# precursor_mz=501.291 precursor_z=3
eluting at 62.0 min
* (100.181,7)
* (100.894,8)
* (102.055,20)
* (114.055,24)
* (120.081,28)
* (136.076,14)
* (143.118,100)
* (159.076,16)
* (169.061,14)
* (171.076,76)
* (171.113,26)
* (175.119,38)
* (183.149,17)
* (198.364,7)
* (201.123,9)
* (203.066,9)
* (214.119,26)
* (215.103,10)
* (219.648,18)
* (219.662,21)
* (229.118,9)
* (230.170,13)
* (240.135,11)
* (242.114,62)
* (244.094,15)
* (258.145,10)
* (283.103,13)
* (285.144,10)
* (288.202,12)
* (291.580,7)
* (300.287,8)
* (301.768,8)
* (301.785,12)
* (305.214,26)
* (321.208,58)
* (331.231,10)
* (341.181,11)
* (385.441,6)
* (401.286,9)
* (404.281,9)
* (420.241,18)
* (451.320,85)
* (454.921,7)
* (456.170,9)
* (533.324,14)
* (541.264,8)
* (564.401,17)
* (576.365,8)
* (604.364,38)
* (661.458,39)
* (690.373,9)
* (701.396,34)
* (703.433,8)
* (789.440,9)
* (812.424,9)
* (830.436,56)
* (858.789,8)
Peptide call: (+42.01)-AGAVSAVDQPLK(+304.21) - secure, 99%
Cleavages seen: 7 of 11
Neutral mass: 1500.851 Da
Residues whose order the peaks leave open: S5-Q9
Assigned peaks: 114.055 -> b1, 171.076 -> b2, 214.119 -> a3, 240.135 -> int. AVS-H2O, 242.114 -> b3, 258.145 -> int. AVS, 305.214 -> intact tag, 331.231 -> y3 2+, 341.181 -> b4, 451.320 -> y1, 564.401 -> y2, 661.458 -> y3

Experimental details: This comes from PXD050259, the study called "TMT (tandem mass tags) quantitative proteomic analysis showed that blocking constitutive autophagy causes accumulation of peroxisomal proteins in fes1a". The sample was obtained from Arabidopsis thaliana. Sample conditions: material: seedlings; medium: MS solid medium. Proteolytic enzyme: trypsin. Recorded with HCD fragmentation (instrument: Q Exactive HF).